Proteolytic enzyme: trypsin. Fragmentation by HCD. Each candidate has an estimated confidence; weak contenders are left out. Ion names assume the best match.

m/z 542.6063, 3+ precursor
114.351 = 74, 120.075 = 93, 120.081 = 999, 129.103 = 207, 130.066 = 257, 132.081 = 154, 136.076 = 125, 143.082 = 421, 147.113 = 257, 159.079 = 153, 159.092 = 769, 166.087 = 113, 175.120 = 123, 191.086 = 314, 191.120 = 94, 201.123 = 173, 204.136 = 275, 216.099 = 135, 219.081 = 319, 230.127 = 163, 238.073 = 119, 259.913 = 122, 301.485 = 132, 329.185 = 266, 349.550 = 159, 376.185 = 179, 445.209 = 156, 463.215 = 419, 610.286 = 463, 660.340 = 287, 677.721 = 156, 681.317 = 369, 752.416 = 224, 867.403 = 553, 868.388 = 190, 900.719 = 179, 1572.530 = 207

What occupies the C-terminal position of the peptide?
Lysine (K)

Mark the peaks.
y1 +K (147.113), y2 +G (204.136), y4 +GD (376.185), y5 +S (463.215), y6 +F (610.286), y7 +A (681.317), y8 +W (867.403), b2 +SM (219.081), b6 (660.340), y1-H2O (129.103), y5-H2O (445.209), a2 (191.086), int. TN (216.099), int. LTN (329.185), immonium F (120.081), immonium W (159.092)

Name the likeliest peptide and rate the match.
SMLTNLVWAFSGDGK
Confidence: high

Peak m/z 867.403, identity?
Peak m/z 867.403 -> y8: the last 8 residues (WAFSGDGK), charge 1+.

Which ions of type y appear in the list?
y1, y2, y4, y5, y6, y7 and y8.